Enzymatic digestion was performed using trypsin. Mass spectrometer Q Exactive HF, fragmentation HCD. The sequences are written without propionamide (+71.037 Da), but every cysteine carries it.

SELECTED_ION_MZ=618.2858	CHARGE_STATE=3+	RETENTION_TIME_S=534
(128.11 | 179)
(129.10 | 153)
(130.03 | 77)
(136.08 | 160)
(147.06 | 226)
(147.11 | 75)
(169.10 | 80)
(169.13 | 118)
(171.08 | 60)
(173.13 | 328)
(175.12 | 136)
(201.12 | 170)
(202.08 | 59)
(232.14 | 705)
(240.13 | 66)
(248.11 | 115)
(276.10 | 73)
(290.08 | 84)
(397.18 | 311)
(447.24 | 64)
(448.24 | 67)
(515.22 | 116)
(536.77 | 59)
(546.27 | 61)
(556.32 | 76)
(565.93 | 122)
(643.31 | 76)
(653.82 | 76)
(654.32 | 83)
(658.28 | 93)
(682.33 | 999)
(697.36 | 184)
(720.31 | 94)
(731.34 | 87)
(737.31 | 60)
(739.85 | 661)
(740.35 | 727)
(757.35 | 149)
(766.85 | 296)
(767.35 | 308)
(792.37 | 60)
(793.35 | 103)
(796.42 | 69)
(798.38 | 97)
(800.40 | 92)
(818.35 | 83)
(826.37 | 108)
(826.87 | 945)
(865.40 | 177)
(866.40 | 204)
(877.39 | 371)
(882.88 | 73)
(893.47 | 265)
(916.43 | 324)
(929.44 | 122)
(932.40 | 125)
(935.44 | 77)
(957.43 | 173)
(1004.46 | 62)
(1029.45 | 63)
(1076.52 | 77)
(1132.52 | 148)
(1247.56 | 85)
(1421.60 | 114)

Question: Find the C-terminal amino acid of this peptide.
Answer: Arginine (R)

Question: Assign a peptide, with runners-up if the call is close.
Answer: VTCDGAYRPVCAQDGR
Estimated probability: 99%
Also possible: none found

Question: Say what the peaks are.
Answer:
175.12: y1 +R
232.14: y2 +G
546.27: y5 +AQD
720.31: y6 +C
916.43: y8 +PV
536.77: y9^2 +R
653.82: y11^2 +AY
682.33: y12^2 +G
739.85: y13^2 +D
826.87: y14^2 +C
877.39: y15^2 +T
201.12: b2 +VT
818.35: y14-NH3^2
173.13: a2
248.11: internal TC-CO
276.10: internal TC
290.08: internal CD
448.24: internal GAYR
136.08: Y immonium
654.32: y11^2 isotope
740.35: y13^2 isotope

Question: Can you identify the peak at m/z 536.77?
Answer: Assignment for m/z 536.77: y9^2, i.e. the last 9 residues (RPVCAQDGR), charge 2+.

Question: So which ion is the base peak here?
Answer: m/z: 682.33 | Ion: y12^2 | Description: the last 12 residues (GAYRPVCAQDGR), charge 2+